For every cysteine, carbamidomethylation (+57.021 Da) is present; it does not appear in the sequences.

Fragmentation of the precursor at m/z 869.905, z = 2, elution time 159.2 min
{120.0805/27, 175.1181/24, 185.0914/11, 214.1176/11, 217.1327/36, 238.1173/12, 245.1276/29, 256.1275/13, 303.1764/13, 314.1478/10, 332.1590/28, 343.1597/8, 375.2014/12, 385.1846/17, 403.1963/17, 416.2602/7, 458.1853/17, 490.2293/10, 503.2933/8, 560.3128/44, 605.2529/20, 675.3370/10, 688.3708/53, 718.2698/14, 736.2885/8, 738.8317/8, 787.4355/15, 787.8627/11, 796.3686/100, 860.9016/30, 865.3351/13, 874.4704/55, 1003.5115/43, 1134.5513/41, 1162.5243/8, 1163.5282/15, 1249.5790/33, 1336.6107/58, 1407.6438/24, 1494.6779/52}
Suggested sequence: FPSASDMESVQGSIQR
Assignment confidence: 0.99
Formula: C72H115N21O27S | Calculated monoisotopic mass: 1737.7992 Da | Explained intensity: 94% | Cleavages seen: 15 of 15 | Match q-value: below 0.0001 | Neutral mass: 1737.795 Da
Marked peaks:
{120.0805/27 imm(F), 175.1181/24 y1, 185.0914/11 internal PS, 214.1176/11 ?, 217.1327/36 a2, 238.1173/12 internal PSA-18, 245.1276/29 b2, 256.1275/13 internal PSA, 303.1764/13 y2, 314.1478/10 b3-18, 332.1590/28 b3, 343.1597/8 internal PSAS, 375.2014/12 a4, 385.1846/17 b4-18, 403.1963/17 b4, 416.2602/7 y3, 458.1853/17 internal PSASD, 490.2293/10 b5, 503.2933/8 y4, 560.3128/44 y5, 605.2529/20 b6, 675.3370/10 ?, 688.3708/53 y6, 718.2698/14 ?, 736.2885/8 b7, 738.8317/8 y14-18^2+, 787.4355/15 y7, 787.8627/11 y15-17^2+, 796.3686/100 y15^2+, 860.9016/30 precursor-18^2+, 865.3351/13 b8, 874.4704/55 y8, 1003.5115/43 y9, 1134.5513/41 y10, 1162.5243/8 ?, 1163.5282/15 ?, 1249.5790/33 y11, 1336.6107/58 y12, 1407.6438/24 y13, 1494.6779/52 y14}

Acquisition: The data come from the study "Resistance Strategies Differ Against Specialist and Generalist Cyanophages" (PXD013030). Experimental condition: organism: Synechococcus; treatment: cyanophage infection. For digestion, trypsin was used. Instrument: Q Exactive (fragmentation by HCD).